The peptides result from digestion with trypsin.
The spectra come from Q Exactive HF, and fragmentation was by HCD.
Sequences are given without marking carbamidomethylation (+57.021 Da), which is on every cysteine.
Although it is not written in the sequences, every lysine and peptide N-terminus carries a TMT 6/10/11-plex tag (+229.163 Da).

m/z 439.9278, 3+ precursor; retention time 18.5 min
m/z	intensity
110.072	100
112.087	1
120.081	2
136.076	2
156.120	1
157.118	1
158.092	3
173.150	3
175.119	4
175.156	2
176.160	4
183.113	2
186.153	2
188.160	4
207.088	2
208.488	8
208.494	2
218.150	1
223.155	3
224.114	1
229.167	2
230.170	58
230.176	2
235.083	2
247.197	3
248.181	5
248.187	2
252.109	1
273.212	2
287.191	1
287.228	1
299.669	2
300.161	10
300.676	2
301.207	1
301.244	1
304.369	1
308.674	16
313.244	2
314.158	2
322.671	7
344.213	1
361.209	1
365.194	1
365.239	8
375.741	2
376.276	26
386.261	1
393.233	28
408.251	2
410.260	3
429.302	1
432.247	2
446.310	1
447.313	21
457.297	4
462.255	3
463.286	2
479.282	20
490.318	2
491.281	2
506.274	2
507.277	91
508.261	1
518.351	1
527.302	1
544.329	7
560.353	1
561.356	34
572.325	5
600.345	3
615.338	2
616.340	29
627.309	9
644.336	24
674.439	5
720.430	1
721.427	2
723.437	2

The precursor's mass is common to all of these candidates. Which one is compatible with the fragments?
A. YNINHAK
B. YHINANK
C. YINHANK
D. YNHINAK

Best fit: D
Matches (b and y ions) = 4 for A, 4 for B, 4 for C and 8 for D.

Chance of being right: 0.99
Peak annotations: imm(H) (110.072); imm(Y) (136.076); internal NH-CO (224.114); intact tag (230.170); internal NH (252.109); b3-NH3^2 (314.158); b3^2 (322.671); internal NHI (365.194); a1 (365.239); y1 (376.276); b1 (393.233); y2-H2O (429.302); y2 (447.313); a2 (479.282); b2 (507.277); y3-NH3 (544.329); y3 (561.356); a3 (616.340); b3-NH3 (627.309); b3 (644.336); y4 (674.439)